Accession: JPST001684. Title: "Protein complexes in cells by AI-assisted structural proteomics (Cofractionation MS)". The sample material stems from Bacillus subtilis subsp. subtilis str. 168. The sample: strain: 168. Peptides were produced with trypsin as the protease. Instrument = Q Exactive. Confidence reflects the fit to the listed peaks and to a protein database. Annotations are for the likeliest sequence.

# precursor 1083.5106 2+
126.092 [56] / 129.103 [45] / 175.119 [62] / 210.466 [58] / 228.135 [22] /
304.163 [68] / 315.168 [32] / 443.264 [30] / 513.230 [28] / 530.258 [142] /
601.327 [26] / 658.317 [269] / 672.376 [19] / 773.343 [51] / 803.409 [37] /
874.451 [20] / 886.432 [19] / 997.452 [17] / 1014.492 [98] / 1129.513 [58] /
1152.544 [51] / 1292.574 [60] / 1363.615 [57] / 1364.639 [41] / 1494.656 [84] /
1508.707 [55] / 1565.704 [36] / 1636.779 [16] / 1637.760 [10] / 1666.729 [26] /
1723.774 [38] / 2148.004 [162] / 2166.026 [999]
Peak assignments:
m/z 175.119: y1
m/z 304.163: y2
m/z 530.258: y4
m/z 658.317: y6
m/z 773.343: y7
m/z 886.432: y8
m/z 1014.492: y9
m/z 1129.513: y10
m/z 1292.574: y11
m/z 1363.615: y12
m/z 1494.656: y13
m/z 1666.729: y15
m/z 1723.774: y16
m/z 315.168: b3
m/z 443.264: b4
m/z 601.327: b6
m/z 672.376: b7
m/z 803.409: b8
m/z 874.451: b9
m/z 1152.544: b11
m/z 1508.707: b14
m/z 1565.704: b15
m/z 1636.779: b16
m/z 513.230: y4-NH3
m/z 997.452: y9-NH3
m/z 2166.026: p
Best candidate: [Acetyl]-KSGKGTAMAYDQIDGAPEER (confidence 40%) or KSGK[Acetyl]GTAMAYDQIDGAPEER (confidence 35%)
Precursor neutral mass: 2165.007 Da